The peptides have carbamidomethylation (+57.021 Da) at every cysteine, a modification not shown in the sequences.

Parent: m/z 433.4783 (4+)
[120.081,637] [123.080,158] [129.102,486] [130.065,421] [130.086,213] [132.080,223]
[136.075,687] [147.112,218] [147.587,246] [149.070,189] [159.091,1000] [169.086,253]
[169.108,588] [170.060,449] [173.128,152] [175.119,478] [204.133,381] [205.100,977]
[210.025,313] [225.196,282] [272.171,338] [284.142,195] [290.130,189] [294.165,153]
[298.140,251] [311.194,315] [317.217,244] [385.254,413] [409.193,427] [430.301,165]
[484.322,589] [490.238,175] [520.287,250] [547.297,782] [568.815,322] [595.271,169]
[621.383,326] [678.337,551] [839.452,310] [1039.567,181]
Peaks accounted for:
175.12  y1 +R
272.17  y2 +P
385.25  y3 +L
484.32  y4 +V
621.38  y5 +H
311.19  y5^2
839.45  y7 +SM
1039.57  y9 +SL
520.29  y9^2
568.82  y10^2 +P
294.17  b2 +HR
147.59  b2^2
409.19  b3 +N[Deamidated]
205.10  b3^2
595.27  b4 +W
298.14  b4^2
490.24  b8^2
159.09  immonium W
Peptide: HRN[Deamidated]WPSLSMHVLPR (confident)
Elemental formula: C77H119N25O19S
Monoisotopic mass: 1729.8835 Da
Matched intensity: 47%
Bond coverage: 11 of 13
Species: Homo sapiens
Observed mass: 1729.884 Da

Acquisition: The sample derives from Homo sapiens. Recorded for this sample: material: lung tissue; clinical group: lung adenocarcinoma tumor; method: nanoLC-MS/MS, Q Exactive Plus, data-dependent, label-free. Proteolytic enzyme: trypsin. The technique used to fragment the peptides was HCD.